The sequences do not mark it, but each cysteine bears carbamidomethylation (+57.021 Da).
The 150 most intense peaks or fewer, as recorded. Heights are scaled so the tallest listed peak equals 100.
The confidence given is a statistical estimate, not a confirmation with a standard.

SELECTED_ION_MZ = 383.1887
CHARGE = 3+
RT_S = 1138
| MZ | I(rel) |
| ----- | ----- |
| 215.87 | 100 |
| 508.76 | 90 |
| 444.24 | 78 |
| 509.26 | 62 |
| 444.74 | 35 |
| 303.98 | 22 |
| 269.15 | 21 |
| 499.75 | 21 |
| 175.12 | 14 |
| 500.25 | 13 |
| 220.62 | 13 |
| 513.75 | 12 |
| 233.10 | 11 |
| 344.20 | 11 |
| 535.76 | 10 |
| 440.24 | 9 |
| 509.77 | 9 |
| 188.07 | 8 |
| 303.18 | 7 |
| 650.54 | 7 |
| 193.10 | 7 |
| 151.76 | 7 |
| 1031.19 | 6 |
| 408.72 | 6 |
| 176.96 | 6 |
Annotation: 175.12 y1, 233.10 a2, 344.20 y5^2, 408.72 y6^2, 444.24 y7^2, 444.74 y7^2+i, 499.75 y8-H2O^2, 508.76 y8^2, 509.26 y8^2+i, 509.77 y8^2+2i
Leading candidate: MEAERENIR
Reliability: very strong
Competing matches: none
Modified residues: none | Precursor mass error: -0.8 ppm | Bond coverage: 5 of 8 | Protein: Complexin 2 (cplx2a, Q6DHG4) | Residues: 56-64 | Species: Danio rerio

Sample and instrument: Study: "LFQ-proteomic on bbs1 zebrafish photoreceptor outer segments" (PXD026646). Organism of origin: Danio rerio. Experimental condition: material: photoreceptor outer segments (retina); genotype: bbs1 knockout; time: adult, 5 months; extract: sucrose gradient enriched outer segments. Proteolysis was carried out with trypsin. Instrument: Q Exactive HF; fragmentation: HCD.